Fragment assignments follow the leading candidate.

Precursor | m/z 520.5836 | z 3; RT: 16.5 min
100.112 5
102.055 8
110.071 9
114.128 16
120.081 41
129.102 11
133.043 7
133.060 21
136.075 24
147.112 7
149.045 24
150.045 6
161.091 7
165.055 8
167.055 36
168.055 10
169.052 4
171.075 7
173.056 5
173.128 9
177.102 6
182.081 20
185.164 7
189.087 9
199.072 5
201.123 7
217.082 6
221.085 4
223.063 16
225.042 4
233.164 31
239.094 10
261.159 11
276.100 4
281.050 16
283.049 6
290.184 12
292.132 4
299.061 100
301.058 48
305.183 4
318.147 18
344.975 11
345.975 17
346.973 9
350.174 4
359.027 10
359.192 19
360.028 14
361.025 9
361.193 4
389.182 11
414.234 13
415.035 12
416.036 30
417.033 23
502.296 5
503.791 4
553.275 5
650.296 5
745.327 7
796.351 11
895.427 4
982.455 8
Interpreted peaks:
mz,ion
147.112,y_1 +K
359.192,y_3 +PD
553.275,y_5 +GH
796.351,y_7 +NE
895.427,y_8 +V
982.455,y_9 +S
650.296,y_12++ +TSE
261.159,b_2 +LF
129.102,y_1-H2O
233.164,a_2
102.055,imm E
110.071,imm H
120.081,imm F
What it could be:
1. LFTSESVNEGHPDK	strong, 90%
Modifications: none | Elemental formula: C67H102N18O25 | Theoretical neutral mass: 1558.7264 Da | Precursor mass error: +1.7 ppm | Matched intensity: 20% | Backbone bonds with an ion: 7 of 13 | Neutral mass: 1558.729 Da | Termini: one end was not made by the enzyme

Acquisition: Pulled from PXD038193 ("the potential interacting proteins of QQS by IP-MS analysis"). Sample: Arabidopsis thaliana. Experimental condition: material: anthers; time: flower stage 12-15; genotype: wild type; extract: anti-GFP immunoprecipitation. Proteolytic enzyme: trypsin. Instrument: LTQ (fragmentation by HCD).